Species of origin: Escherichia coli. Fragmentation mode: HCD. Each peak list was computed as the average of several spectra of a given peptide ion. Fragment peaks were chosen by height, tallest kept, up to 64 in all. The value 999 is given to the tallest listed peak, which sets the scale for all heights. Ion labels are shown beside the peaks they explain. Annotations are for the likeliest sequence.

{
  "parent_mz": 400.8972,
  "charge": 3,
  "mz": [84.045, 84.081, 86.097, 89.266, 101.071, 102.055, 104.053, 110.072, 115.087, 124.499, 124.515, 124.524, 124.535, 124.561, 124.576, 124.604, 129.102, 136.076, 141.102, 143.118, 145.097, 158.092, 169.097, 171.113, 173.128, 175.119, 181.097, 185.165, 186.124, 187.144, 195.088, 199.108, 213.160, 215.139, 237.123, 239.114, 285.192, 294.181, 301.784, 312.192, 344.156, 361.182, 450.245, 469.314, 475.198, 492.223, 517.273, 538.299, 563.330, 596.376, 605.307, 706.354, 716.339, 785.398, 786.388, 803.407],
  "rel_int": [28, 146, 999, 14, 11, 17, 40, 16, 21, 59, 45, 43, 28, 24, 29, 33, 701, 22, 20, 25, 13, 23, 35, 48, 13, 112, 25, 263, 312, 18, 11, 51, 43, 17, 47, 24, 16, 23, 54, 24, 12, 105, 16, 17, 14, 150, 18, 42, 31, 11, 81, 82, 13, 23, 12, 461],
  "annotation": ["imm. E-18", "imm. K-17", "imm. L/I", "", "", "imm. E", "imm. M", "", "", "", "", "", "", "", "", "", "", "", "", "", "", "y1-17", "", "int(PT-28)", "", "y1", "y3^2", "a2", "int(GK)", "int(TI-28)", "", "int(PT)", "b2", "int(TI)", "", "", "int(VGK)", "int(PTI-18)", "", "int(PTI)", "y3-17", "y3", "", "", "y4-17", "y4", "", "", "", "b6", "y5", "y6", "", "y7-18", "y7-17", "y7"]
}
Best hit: IVGKPTIMGER
Conf.: very strong
Mods: none
Molecular formula: C52H93N15O15S
Monoisotopic mass: 1199.6696 Da
Matched intensity: 69%
From protein: Methionine aminopeptidase (map, P0AE18)
Protein's organism: Escherichia coli
Residues whose order the peaks leave open: I1-V2, G3-K4, G9-E10